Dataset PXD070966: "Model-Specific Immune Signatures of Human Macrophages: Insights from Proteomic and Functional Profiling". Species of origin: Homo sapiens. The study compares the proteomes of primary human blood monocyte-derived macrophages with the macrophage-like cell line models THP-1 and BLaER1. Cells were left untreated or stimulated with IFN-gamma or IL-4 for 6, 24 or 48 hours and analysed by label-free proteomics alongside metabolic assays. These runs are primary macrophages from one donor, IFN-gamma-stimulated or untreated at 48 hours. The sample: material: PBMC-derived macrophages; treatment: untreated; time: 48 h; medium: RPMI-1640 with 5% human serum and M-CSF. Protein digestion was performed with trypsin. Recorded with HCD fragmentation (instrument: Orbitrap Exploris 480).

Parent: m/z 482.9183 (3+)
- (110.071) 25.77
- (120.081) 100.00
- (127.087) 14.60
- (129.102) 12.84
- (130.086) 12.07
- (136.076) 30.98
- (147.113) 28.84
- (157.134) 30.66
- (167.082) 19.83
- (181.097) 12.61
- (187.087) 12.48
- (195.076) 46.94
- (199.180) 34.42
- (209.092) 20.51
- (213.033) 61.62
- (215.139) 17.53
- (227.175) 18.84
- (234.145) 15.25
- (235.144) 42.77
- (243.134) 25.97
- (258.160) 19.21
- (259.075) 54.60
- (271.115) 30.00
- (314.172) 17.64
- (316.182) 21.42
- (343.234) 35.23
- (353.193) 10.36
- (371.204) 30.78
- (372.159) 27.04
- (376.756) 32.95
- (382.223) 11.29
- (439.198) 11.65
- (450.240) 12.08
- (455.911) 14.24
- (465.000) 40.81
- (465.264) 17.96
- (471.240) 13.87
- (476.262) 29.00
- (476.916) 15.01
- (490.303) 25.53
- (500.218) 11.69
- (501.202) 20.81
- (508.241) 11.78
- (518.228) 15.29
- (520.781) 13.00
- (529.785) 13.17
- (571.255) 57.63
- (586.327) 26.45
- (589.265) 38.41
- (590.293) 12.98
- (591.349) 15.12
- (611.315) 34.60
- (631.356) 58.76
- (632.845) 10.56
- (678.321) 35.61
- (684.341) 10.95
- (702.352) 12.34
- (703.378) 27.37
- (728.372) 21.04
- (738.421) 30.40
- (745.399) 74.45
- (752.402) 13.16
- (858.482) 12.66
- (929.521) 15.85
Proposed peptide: QM(ox)LEALNFLHSK
Est. probability: 99%
Mods: oxidation on M2 | Matched intensity: 51% | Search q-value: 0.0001 | Protein: Serine/threonine-protein kinase 10 (STK10, O94804) | Residues: 140-151 | Species: Homo sapiens | Measured neutral mass: 1445.733 Da | Order taken from the database: Q1-M2, F8-L9
Labelled peaks: 110.07 immonium H; 120.08 immonium F; 129.10 y1-H2O; 130.09 y1-NH3; 147.11 y1; 215.14 internal-LE-CO; 234.15 y2; 243.13 internal-LE; 259.08 b2-NH3; 314.17 internal-LEA; 316.18 y5(2+); 353.19 y3-H2O; 371.20 y3; 372.16 b3-NH3; 465.26 y8(2+); 476.92 parent-H2O(3+); 500.22 b4-H2O; 501.20 b4-NH3; 518.23 b4; 520.78 y9-H2O(2+); 529.79 y9(2+); 571.26 b5-H2O; 586.33 y10(2+); 589.27 b5; 631.36 y5; 684.34 b6-H2O; 702.35 b6; 728.37 y6-NH3; 745.40 y6; 858.48 y7; 929.52 y8